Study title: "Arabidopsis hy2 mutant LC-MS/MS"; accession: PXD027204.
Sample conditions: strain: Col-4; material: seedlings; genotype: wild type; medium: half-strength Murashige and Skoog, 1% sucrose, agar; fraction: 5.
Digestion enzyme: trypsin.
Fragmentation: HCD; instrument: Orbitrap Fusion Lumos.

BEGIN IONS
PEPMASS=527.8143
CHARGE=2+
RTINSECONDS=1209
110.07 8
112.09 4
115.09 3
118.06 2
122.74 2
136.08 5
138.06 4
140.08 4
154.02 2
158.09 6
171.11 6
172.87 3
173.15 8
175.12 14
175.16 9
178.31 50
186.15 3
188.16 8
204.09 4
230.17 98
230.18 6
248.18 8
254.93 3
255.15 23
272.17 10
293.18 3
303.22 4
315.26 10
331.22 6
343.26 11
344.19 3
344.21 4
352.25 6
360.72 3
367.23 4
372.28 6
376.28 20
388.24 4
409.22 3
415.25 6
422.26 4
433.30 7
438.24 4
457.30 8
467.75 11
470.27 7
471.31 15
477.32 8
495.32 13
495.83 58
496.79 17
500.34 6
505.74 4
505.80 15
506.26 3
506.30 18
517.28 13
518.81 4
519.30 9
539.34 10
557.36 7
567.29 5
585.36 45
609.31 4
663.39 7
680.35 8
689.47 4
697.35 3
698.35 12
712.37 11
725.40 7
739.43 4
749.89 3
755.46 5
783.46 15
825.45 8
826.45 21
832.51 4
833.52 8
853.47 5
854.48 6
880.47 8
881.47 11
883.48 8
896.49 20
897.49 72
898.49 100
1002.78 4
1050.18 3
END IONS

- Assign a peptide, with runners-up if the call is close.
  (tmt)-LQNPTPR
Match confidence: probable

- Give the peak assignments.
  230.17 (intact tag), 585.36 (b3), 255.15 (y2-NH3), 471.31 (b2), 783.46 (b5), 175.12 (y1), 343.26 (b1), 712.37 (y6), 315.26 (a1), 272.17 (y2), 519.30 (prec-NH3²⁺), 470.27 (y4), 557.36 (a3), 158.09 (y1-NH3), 755.46 (a5), 567.29 (y5-NH3), 112.09 (immonium R-NH3), 518.81 (prec-H2O²⁺)

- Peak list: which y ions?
  y1, y2, y4 and y6.

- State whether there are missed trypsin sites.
  Count: 0.